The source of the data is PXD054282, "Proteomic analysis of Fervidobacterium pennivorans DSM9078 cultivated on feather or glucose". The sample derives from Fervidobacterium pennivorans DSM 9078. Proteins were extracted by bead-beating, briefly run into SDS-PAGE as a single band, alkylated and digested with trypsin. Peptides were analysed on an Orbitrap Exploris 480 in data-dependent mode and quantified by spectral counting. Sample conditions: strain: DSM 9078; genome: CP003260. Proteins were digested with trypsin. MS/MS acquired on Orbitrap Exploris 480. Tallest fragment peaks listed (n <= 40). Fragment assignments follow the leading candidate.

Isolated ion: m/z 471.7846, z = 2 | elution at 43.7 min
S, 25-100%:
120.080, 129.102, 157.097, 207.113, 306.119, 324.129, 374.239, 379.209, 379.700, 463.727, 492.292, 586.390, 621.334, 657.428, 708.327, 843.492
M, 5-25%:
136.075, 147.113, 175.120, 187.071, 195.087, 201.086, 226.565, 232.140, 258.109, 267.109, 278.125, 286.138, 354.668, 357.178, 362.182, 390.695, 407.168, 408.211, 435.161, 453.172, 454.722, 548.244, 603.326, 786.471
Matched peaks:
- 147.11: y1 +K
- 374.24: y4 +GGI
- 586.39: y6 +IV
- 657.43: y7 +A
- 786.47: y8 +E
- 843.49: y9 +G
- 157.10: b2 +VG
- 286.14: b3 +E
- 357.18: b4 +A
- 129.10: a2
- 258.11: GEA internal
Putative peptide: VGEAIVGGIK (firm)
PTMs: none | Molecular formula: C42H75N11O13 | Monoisotopic mass: 941.5546 Da | Precursor mass error: +0.1 ppm | Explained intensity: 30% | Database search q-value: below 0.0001 | Protein: Na+/H+ antiporter (Ferpe_1143, H9UCK1) | Location: 339-348 | Taxon: Fervidobacterium pennivorans